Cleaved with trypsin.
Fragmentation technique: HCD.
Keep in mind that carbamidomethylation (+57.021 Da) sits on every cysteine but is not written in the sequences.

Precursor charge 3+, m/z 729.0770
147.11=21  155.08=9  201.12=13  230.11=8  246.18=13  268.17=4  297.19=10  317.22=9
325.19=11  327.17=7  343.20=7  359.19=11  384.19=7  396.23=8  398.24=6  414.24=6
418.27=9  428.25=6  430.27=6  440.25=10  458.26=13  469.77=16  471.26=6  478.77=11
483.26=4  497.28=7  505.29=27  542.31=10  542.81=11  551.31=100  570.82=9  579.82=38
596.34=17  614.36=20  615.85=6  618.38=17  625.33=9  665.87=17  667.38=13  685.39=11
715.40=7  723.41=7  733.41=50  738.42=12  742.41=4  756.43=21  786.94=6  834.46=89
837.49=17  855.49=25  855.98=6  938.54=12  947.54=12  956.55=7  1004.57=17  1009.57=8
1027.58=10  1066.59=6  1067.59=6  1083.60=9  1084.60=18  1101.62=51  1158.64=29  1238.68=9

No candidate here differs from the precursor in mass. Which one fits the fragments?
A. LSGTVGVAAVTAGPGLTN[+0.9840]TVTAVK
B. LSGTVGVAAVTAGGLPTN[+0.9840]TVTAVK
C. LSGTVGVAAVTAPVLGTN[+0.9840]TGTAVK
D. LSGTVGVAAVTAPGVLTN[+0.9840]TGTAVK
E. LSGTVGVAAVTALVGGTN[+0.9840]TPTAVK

A, that is, LSGTVGVAAVTAGPGLTN[+0.9840]TVTAVK. Matched b and y ions by option: 26 for A, 23 for B, 17 for C, 18 for D and 17 for E.

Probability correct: 99%
Peaks accounted for:
| m/z | ion |
|---|---|
| 147.11 | y1 |
| 155.08 | GP internal |
| 201.12 | b2 |
| 230.11 | TAG internal |
| 246.18 | y2 |
| 268.17 | PGL internal |
| 317.22 | y3 |
| 325.19 | GPGL internal |
| 327.17 | TAGP internal |
| 343.20 | AAVT internal |
| 359.19 | b4 |
| 418.27 | y4 |
| 430.27 | a5 |
| 440.25 | b5-H2O |
| 458.26 | b5 |
| 497.28 | b6-H2O |
| 542.31 | y11-H2O²⁺ |
| 542.81 | y11-H2O²⁺ 13C |
| 551.31 | y11²⁺ |
| 570.82 | y12-H2O²⁺ |
| 579.82 | y12²⁺ |
| 596.34 | b7-H2O |
| 614.36 | b7 |
| 618.38 | y6 |
| 665.87 | y14²⁺ |
| 667.38 | b8-H2O |
| 685.39 | b8 |
| 715.40 | y15²⁺ |
| 733.41 | y7 |
| 738.42 | b9-H2O |
| 742.41 | y16-NH3²⁺ |
| 756.43 | b9 |
| 834.46 | y8 |
| 837.49 | b10-H2O |
| 855.49 | b10 |
| 855.98 | y19-NH3²⁺ |
| 938.54 | b11-H2O |
| 947.54 | y9 |
| 956.55 | b11 |
| 1004.57 | y10 |
| 1009.57 | b12-H2O |
| 1027.58 | b12 |
| 1066.59 | b13-H2O |
| 1067.59 | b13-H2O 13C |
| 1083.60 | y11-H2O |
| 1084.60 | b13 |
| 1101.62 | y11 |
| 1158.64 | y12 |
| 1238.68 | b15 |